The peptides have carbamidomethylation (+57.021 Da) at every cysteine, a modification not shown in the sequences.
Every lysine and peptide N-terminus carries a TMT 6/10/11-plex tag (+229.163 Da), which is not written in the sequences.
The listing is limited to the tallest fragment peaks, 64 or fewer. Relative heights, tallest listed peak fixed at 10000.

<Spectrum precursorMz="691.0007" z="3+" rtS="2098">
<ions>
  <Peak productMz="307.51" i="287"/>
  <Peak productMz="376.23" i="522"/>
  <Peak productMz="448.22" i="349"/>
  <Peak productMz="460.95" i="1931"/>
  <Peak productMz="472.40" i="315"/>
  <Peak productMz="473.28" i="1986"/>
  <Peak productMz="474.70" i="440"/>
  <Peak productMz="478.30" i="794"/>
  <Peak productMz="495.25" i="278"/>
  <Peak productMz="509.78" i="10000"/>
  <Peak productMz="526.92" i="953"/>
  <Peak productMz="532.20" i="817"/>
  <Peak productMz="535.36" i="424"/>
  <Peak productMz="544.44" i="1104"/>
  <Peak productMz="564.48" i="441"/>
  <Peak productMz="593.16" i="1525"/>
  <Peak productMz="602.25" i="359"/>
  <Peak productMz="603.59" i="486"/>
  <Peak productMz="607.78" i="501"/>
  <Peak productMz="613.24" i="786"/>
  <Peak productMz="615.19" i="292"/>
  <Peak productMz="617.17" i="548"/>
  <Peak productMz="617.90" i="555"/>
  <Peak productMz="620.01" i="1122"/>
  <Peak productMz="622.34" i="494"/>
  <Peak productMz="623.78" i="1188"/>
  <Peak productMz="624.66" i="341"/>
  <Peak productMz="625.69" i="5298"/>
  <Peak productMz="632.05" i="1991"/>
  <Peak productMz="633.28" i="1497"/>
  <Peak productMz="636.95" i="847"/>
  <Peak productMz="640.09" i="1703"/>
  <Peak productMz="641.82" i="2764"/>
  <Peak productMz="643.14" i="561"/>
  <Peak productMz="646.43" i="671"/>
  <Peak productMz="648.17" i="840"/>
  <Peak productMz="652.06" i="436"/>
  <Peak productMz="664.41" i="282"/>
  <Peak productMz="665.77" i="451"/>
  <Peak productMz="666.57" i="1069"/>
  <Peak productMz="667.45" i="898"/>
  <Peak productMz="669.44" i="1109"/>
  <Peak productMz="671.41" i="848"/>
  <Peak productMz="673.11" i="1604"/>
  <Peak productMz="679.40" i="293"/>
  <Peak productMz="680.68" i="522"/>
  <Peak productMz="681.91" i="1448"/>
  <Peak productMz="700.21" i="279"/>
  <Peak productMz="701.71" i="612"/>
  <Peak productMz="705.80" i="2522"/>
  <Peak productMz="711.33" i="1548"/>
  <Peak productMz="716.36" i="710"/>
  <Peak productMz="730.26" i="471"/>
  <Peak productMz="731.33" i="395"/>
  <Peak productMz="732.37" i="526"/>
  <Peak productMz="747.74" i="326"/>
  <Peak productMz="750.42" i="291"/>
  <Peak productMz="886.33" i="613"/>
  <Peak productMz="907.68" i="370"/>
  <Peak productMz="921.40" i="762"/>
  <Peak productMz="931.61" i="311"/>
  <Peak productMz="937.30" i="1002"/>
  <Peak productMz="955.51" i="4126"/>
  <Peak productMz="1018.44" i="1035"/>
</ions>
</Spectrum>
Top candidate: SNTEPQS(ph)PPIAS(ph)PK
P(correct): 0.95
Modified residues: phosphorylation on S7 and phosphorylation on S12; Calculated monoisotopic mass: 2069.9841 Da; Precursor mass error: -1.9 ppm; Matched intensity: 49%; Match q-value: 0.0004; Species: Homo sapiens; Measured neutral mass: 2069.980 Da; Residues the ladder does not order: S1-T3, P5-Q6, P9-I10
Matched peaks: 376.23 y1, 473.28 y2, 478.30 b7-98^2, 509.78 y7^2, 526.92 b8-98^2, 532.20 b3, 544.44 y8-98^2, 593.16 y8^2, 613.24 y4-98, 622.34 y3-18, 632.05 b10-98^2, 640.09 y3, 705.80 y10^2, 711.33 y4, 716.36 b11^2, 886.33 b6, 921.40 y6, 955.51 b7-98, 1018.44 y7

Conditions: Sample origin: Homo sapiens. Sample details: strain: HEK293T; material: cells; extract: phosphopeptide enrichment (Fe-NTA); fraction: 3. The peptides come from proteins digested with trypsin. Fragmentation: CID; instrument: Orbitrap Fusion Lumos. Fragment tolerance: 0.5 m/z.